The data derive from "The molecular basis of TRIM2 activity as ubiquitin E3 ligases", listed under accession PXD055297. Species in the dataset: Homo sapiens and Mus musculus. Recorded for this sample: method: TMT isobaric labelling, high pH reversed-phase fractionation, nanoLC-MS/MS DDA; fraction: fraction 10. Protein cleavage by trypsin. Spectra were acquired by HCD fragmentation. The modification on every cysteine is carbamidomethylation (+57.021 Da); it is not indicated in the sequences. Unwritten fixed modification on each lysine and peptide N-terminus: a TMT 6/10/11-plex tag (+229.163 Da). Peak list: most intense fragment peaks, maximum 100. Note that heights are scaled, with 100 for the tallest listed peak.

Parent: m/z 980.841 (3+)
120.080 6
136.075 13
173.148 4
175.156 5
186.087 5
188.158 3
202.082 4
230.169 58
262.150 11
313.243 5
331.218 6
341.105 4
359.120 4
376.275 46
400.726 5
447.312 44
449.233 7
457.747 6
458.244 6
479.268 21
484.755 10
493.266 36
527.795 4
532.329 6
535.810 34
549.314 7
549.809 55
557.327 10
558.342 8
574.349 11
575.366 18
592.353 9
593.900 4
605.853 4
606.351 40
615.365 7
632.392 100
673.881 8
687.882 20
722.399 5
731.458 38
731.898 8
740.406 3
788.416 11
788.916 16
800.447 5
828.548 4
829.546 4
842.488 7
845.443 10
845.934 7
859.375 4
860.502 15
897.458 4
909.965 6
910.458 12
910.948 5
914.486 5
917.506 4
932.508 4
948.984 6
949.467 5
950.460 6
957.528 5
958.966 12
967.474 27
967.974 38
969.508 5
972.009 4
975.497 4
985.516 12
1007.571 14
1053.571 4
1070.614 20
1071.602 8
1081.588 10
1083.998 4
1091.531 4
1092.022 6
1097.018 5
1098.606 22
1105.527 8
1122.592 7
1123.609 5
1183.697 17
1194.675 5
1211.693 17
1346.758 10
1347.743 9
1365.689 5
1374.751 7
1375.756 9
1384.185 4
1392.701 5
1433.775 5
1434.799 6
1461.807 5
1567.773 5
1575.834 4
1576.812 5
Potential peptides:
1. TSRPENAIIYSNNEDFQ[+0.9840]VGQAK - confident
Modified residues: deamidation on Q17 | Formula: C122[13C]8H204N32[15N]2O43 | Theoretical neutral mass: 2939.5031 Da | Share of listed intensity explained: 75% | Bonds covered: 18 of 21 | Protein match: Transketolase (Tkt, P40142) | Protein positions: 472-493 | Species: Mus musculus | Precursor neutral mass: 2939.501 Da
Identified fragments: 120.080 (immonium F) | 136.075 (immonium Y) | 186.087 (int. NA) | 202.082 (int. SN) | 230.169 (cleaved tag) | 331.218 (b1) | 359.120 (int. NED) | 376.275 (y1) | 400.726 (b5^2) | 447.312 (y2) | 449.233 (b6-17^2) | 457.747 (b6^2) | 458.244 (b6^2 isotope) | 484.755 (b7-17^2) | 493.266 (b7^2) | 549.809 (b8^2) | 557.327 (b3-17) | 558.342 (y3-17) | 574.349 (b3) | 575.366 (y3) | 606.351 (b9^2) | 615.365 (y4-17) | 632.392 (y4) | 687.882 (b10^2) | 722.399 (b11-18^2) | 731.458 (y5) | 788.416 (b12^2) | 788.916 (b12^2 isotope) | 800.447 (b5) | 845.443 (b13^2) | 860.502 (y6) | 897.458 (b6-17) | 909.965 (b14^2) | 914.486 (b6) | 957.528 (a7) | 958.966 (b15-17^2) | 967.474 (b15^2) | 967.974 (b15^2 isotope) | 985.516 (b7) | 1007.571 (y7) | 1070.614 (a8) | 1081.588 (b8-17) | 1097.018 (b17-17^2) | 1098.606 (b8) | 1105.527 (b17^2) | 1122.592 (y8) | 1183.697 (a9) | 1194.675 (b9-17) | 1211.693 (b9) | 1346.758 (a10) | 1365.689 (y10) | 1374.751 (b10) | 1375.756 (b10 isotope) | 1575.834 (b12)